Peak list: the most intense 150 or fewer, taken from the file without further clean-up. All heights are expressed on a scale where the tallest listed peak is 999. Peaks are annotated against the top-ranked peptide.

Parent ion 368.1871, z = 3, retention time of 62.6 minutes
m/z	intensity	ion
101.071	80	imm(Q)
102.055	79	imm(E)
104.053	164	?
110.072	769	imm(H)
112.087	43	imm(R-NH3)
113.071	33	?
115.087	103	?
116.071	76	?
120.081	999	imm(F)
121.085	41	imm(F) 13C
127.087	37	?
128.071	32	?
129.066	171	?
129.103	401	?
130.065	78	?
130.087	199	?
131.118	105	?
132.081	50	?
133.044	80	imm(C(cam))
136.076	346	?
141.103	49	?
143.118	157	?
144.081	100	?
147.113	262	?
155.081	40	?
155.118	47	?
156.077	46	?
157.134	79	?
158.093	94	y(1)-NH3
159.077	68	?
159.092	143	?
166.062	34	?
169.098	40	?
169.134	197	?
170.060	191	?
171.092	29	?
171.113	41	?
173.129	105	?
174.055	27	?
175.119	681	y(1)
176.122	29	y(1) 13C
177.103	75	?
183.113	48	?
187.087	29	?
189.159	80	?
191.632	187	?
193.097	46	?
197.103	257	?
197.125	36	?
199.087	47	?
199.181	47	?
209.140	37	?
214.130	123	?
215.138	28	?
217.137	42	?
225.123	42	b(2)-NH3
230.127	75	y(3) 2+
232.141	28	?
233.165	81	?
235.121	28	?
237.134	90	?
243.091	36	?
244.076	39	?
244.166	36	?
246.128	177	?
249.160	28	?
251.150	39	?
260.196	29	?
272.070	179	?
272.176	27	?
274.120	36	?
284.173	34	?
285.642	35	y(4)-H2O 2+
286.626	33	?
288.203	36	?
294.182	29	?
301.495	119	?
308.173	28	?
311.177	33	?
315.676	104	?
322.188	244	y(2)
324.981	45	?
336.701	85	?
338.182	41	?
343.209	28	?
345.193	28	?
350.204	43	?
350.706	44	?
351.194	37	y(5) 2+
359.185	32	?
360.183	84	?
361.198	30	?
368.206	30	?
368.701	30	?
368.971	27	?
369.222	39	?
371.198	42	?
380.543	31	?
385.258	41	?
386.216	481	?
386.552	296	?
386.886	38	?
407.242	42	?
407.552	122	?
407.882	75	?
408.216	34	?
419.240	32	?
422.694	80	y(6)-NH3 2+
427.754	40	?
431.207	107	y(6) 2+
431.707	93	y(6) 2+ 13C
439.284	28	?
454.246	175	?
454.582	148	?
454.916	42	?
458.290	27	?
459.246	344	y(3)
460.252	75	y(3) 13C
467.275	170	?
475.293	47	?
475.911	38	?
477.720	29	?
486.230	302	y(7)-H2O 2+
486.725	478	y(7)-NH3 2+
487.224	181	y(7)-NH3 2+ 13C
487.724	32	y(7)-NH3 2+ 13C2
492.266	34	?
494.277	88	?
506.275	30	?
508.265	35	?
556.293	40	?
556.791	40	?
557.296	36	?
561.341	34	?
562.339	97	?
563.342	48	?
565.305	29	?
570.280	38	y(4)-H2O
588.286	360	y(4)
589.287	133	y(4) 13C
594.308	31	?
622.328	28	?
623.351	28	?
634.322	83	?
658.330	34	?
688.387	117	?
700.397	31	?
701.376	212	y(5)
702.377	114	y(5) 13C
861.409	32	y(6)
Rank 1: IQC(cam)LEHFR - near certain
Calculated monoisotopic mass: 1101.5389 Da | Error: +0.5 ppm | Matched intensity: 39% | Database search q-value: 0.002 | From protein: Uncharacterized protein (LOC424740, A0A8V1A7W5) | Position in protein: 183-190 | Order not fixed by the main ion series: I1-Q2

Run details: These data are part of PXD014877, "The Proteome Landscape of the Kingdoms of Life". Sample conditions: organism: Gallus gallus; fraction: high-pH fraction 7. For digestion, trypsin was used. Run on Q Exactive, fragmented with HCD.